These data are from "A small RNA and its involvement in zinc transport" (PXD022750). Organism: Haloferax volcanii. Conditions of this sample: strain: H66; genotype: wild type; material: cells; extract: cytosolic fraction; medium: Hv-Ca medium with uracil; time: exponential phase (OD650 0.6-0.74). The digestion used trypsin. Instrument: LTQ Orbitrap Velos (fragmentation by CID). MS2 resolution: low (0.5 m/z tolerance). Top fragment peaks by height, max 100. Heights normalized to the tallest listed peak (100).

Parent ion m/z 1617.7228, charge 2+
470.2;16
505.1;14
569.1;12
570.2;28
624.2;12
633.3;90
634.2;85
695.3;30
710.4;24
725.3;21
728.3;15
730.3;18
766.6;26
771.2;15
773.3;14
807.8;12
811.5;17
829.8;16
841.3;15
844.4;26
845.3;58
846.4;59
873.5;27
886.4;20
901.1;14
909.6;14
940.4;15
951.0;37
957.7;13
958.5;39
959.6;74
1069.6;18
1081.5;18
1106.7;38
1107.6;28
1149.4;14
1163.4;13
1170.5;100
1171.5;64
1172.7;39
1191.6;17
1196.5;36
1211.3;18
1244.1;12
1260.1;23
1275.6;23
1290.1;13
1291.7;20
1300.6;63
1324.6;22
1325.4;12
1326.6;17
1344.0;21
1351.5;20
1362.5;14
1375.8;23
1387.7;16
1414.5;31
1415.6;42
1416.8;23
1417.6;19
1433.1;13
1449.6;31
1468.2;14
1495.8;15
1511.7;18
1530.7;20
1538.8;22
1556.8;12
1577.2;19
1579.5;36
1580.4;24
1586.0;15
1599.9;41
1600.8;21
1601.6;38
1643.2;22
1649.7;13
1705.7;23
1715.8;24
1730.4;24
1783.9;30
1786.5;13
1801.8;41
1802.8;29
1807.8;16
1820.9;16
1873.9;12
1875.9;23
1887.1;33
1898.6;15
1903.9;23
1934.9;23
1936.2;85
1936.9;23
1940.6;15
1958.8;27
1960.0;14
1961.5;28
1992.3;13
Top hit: LSVSVTGAENGSGDSASLADDEPDIPDPM(ox)N(deam)AGK isolated at M+1
Reliability: outside chance
Competing matches: LSVSVTGAEN(deam)GSGDSASLADDEPDIPDPM(ox)NAGK isolated at M+1 - outside chance
Measured neutral mass: 3233.431 Da (M+1 peak)
Ions assigned (top candidate):
* 844.4 = b9
* 846.4 = y8
* 940.4 = b10-H2O
* 958.5 = b10
* 959.6 = y9
* 1260.1 = y25^2
* 1300.6 = y12
* 1415.6 = y13
* 1530.7 = y14
* 1601.6 = y15
* 1801.8 = y17
* 1802.8 = y17 iso1